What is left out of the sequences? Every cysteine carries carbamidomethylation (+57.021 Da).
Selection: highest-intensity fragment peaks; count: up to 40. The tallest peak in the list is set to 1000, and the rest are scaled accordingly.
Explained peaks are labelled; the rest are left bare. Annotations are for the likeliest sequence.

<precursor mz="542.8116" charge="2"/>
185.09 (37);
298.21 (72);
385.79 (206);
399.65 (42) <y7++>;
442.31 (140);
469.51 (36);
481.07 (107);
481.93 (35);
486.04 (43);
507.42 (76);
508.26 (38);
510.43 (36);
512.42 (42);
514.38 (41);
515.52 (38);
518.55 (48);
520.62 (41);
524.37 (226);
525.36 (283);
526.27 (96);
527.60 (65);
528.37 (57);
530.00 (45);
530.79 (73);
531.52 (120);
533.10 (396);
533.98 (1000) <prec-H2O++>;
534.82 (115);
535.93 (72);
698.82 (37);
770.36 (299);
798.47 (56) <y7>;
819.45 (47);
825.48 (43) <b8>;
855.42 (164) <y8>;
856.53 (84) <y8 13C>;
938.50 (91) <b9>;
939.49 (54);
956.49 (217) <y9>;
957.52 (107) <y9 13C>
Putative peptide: KTGPPCIALK
Conf.: 0.99
Mods: only the fixed ones; Molecular formula: C48H85N13O13S; Theoretical neutral mass: 1083.6111 Da; Precursor mass error: -2.2 ppm; Share of listed intensity explained: 37%; Bonds covered: 5 of 9; Residues the ladder does not order: P4-A8

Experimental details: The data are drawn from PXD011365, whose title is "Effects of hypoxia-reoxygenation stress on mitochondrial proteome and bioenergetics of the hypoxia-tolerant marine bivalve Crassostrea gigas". The sample under study is from Magallana gigas. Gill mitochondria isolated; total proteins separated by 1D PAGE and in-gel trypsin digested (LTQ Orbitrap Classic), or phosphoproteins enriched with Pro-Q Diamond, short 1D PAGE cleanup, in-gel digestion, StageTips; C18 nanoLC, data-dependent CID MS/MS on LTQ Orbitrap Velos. Experimental condition: material: gill mitochondria; extract: phosphoprotein-enriched mitochondrial proteins. Proteolytic enzyme: trypsin. Expect fragment mass errors of up to 0.5 m/z.